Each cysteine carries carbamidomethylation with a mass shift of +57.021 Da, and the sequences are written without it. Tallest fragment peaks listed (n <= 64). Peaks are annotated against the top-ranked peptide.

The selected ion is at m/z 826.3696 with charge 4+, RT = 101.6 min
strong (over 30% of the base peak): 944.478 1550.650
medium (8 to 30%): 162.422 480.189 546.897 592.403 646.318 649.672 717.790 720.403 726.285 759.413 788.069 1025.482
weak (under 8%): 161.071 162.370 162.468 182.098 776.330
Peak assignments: y5 at 646.318; y6 at 759.413; y8 at 944.478; b12^2 at 726.285; b13 at 1550.650; b12-NH3^2 at 717.790; int. MGYQ at 480.189
Candidate: QIHEM(+15.99)EDTHNAEVMGYQDTIGQLDNELR - 0.55

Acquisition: Sample organism: Carassius carassius. The sample: material: brain; extract: phosphopeptides (TiO2 enrichment). The sample was digested using trypsin. These spectra were measured on Q Exactive.